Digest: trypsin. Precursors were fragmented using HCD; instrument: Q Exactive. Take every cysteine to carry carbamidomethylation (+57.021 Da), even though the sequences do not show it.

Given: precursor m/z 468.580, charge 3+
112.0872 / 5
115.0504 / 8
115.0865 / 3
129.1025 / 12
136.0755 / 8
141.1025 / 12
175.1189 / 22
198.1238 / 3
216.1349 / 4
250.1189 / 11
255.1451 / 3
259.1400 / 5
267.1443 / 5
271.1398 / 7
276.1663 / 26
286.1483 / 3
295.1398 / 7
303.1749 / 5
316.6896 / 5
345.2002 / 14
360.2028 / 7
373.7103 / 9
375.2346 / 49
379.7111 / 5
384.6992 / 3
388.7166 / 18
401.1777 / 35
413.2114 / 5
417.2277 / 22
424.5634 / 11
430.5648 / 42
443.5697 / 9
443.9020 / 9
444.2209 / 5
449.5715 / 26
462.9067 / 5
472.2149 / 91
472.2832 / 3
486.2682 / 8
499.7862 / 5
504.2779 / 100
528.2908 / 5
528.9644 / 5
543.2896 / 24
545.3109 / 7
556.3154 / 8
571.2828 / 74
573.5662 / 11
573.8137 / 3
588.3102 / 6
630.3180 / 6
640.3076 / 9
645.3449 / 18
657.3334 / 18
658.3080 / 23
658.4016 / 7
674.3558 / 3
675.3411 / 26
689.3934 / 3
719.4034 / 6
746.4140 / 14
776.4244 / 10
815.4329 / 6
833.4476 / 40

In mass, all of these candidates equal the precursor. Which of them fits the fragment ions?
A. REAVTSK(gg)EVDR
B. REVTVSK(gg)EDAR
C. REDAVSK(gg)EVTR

Choice C, REDAVSK(gg)EVTR. Matched fragment ions of the b and y series: 2 for A, 3 for B and 13 for C.

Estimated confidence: near certain
Labelled peaks:
112.09 imm(R-NH3)
175.12 y1
259.14 y2-NH3
276.17 y2
286.15 b2
373.71 y5^2
375.23 y3
401.18 b3
417.23 y6^2
444.22 a4
462.91 p-NH3^3
472.21 b4
486.27 y4-H2O
504.28 y4
543.29 a5
571.28 b5
630.32 a6
640.31 b6-H2O
658.31 b6
746.41 y5
815.43 y6-H2O
833.45 y6